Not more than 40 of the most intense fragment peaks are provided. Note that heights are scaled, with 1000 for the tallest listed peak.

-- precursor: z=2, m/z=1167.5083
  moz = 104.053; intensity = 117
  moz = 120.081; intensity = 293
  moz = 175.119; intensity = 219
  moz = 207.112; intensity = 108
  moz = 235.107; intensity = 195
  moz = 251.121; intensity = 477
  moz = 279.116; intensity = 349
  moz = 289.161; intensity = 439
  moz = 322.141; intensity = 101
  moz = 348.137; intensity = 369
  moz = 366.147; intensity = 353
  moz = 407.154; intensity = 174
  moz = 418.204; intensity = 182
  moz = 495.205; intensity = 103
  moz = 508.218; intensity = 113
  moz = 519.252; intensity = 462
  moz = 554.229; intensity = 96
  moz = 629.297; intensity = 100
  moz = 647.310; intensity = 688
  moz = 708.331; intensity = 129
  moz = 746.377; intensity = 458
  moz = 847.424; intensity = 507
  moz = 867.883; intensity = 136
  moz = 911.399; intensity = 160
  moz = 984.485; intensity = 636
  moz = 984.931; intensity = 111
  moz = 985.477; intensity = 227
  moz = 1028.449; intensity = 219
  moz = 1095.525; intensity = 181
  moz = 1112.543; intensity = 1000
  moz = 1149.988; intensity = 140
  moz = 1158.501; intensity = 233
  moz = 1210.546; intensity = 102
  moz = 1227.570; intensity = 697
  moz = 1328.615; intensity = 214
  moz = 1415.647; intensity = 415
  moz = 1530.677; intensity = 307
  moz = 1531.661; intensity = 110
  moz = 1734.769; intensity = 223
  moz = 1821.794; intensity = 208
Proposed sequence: MFSFSGFDSTN(deam)QHTVQTENR - 99%
PTMs: deamidation on N11
Molecular formula: C99H144N28O36S
Monoisotopic mass: 2333.0019 Da
Explained intensity: 94%
Species: Homo sapiens
Observed mass: 2333.002 Da
Order not fixed by the main ion series: M1-F2, G6-F7
Fragment matches: 175.119 y1 +R, 289.161 y2 +N, 418.204 y3 +E, 519.252 y4 +T, 647.310 y5 +Q, 746.377 y6 +V, 847.424 y7 +T, 984.485 y8 +H, 1112.543 y9 +Q, 1227.570 y10 +N(deam), 1328.615 y11 +T, 1415.647 y12 +S, 708.331 y12^2, 1530.677 y13 +D, 1734.769 y15 +GF, 867.883 y15^2, 1821.794 y16 +S, 911.399 y16^2, 984.931 y17^2 +F, 1028.449 y18^2 +S, 279.116 b2 +MF, 366.147 b3 +S, 629.297 y5-H2O, 1095.525 y9-NH3, 1210.546 y10-NH3, 348.137 b3-H2O, 495.205 b4-H2O, 251.121 a2, 1158.501 prec-H2O^2, 207.112 internal FS-CO, 235.107 internal FS, 322.141 internal SFS, 407.154 internal SGFD, 104.053 imm(M), 120.081 imm(F)

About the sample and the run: Sample from Homo sapiens. The sample: material: tumor tissue; clinical group: adamantinomatous craniopharyngioma. Digested with trypsin. How were the spectra acquired? On Q Exactive Plus, using HCD.